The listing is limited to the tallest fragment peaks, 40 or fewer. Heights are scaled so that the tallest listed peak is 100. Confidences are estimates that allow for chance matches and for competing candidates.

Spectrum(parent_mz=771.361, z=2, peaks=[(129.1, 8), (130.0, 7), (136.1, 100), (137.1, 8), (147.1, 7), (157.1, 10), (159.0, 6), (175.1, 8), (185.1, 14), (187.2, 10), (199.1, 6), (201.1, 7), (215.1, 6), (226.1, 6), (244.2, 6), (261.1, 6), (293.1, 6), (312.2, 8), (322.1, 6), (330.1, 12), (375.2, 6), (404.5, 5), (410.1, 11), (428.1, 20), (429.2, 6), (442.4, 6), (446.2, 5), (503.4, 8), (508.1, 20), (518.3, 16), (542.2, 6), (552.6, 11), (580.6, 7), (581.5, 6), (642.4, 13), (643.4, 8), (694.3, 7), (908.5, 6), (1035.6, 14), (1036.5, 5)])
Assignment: ALVGPGS(ph)AS(ph)PVASIR (99%)
Calculated monoisotopic mass: 1540.7052 Da
Species: Mus musculus
Stretches of unproven order: A1-L2, V3-S9, P10-V11, S13-I14
Interpreted peaks:
175.1	y1
375.2	y3
446.2	y4
642.4	y6
185.1	b2
428.1	y4-H2O
410.1	a5
157.1	a2 or y1-H2O
552.6	y11-H3PO4++ or y10++

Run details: Sample organism: Mus musculus. Mass spectrometer used: Orbitrap Fusion Lumos. Expect fragment mass errors of up to 0.5 m/z.